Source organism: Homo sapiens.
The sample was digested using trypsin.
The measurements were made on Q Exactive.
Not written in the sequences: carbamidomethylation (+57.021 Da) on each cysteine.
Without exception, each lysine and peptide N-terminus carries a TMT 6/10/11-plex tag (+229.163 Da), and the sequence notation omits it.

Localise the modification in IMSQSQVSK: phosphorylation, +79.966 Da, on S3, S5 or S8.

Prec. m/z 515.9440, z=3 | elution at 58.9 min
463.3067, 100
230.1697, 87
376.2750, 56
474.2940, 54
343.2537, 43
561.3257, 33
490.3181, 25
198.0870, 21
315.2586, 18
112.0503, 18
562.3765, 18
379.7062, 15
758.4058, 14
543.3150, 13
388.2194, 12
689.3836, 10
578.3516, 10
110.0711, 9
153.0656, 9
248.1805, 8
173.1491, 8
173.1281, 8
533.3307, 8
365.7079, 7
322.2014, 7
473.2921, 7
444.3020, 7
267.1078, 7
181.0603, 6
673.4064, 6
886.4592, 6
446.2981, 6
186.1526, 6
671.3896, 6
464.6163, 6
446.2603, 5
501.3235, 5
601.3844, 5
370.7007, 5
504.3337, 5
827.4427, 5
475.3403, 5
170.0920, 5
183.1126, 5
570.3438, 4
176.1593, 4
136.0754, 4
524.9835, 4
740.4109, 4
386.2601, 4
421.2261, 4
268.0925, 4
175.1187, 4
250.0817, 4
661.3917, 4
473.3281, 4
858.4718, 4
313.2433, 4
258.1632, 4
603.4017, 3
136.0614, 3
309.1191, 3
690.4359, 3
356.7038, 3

What is seen for b3+ at 561.3257 and b4+ at 689.3836 fits S5 and does not fit S3. It is S5, and not S8, that fits y2+ at 463.3067, y3+ at 562.3765 and y4+ at 690.4359. The answer is S5, corresponding to IMSQS(ph)QVSK.

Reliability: confident
Peak labels:
376.2750 → y1+
463.3067 → y2+
562.3765 → y3+
690.4359 → y4+
343.2537 → b1+
474.2940 → b2+
561.3257 → b3+
689.3836 → b4+
673.4064 → y4-NH3+
543.3150 → b3-H2O+
758.4058 → b5-H3PO4+
886.4592 → b6-H3PO4+
315.2586 → a1+
446.2981 → a2+
533.3307 → a3+
661.3917 → a4+
230.1697 → tag ion